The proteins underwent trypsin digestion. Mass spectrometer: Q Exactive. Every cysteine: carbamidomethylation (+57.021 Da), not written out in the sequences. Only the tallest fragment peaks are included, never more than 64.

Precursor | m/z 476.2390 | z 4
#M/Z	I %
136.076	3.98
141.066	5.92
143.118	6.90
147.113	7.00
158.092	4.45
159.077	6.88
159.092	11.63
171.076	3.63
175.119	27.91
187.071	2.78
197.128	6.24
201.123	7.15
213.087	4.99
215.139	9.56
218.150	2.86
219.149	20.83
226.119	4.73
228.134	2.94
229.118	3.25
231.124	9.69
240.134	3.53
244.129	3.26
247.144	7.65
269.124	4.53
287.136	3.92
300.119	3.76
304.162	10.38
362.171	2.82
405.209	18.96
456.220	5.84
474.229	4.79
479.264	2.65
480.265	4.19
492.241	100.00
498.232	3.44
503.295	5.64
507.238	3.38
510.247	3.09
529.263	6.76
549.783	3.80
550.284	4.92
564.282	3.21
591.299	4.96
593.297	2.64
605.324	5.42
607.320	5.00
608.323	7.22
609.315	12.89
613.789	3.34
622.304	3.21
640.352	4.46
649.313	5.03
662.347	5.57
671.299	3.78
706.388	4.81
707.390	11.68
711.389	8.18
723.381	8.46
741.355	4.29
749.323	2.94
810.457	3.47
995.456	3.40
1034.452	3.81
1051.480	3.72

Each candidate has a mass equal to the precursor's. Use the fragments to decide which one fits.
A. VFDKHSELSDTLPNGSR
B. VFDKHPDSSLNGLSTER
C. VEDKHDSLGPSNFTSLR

B fits best. The number of matched b and y ions is 3 for A, 10 for B and 2 for C.

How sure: 99%
Assignments:
y4+: 492.241
y1+: 175.119
a2+: 219.149
y3+: 405.209
b5-H2O+: 609.315
y2+: 304.162
b2+: 247.144
internal-SL: 201.123
y6+: 662.347
y5+: 605.324
b12++: 649.313
internal-PD: 213.087
y4-H2O+: 474.229
y1-NH3+: 158.092
y2-NH3+: 287.136
internal-PDS: 300.119
b9-H2O++: 498.232
b9-H2O+: 995.456
b9++: 507.238
internal-DK: 244.129
internal-LN: 228.134
b3+: 362.171